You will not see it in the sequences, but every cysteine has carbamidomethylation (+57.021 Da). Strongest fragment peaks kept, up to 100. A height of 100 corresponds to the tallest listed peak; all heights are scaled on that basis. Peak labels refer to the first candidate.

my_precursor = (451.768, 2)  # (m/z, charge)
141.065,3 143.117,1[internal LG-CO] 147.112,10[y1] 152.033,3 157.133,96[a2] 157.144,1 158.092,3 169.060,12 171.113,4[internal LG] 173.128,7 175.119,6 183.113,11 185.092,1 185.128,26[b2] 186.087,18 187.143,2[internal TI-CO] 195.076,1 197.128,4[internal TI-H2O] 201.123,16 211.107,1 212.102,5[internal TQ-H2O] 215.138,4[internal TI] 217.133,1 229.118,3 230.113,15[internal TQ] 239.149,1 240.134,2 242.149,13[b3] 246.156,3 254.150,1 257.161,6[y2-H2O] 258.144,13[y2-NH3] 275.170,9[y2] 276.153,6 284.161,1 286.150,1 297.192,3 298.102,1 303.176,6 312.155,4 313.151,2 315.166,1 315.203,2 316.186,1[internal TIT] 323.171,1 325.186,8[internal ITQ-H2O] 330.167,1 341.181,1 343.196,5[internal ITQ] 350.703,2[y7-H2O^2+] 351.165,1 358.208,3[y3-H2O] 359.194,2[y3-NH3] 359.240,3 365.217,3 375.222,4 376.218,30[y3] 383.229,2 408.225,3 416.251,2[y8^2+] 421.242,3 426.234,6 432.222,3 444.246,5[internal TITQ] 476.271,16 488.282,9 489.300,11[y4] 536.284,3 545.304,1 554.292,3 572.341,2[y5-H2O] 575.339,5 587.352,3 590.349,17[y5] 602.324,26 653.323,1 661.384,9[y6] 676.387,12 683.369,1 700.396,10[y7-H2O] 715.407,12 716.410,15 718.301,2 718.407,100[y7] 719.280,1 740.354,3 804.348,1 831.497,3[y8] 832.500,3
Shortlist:
- ALGATITQK (confident, 99%)
PTMs: none | Calculated mass: 901.5233 Da | Matched intensity: 61% | Bond coverage: 8 of 8 | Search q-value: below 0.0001 | Protein's organism: Bdellovibrio bacteriovorus | Precursor neutral mass: 901.521 Da | Stretches of unproven order: none

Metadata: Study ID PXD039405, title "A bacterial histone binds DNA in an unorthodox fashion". Experimental condition: organism: Bdellovibrio bacteriovorus; material: cells; extract: whole cell extract; method: Q Exactive, HCD, 120 min gradient. The digest was prepared with trypsin. Peptide fragmentation: HCD.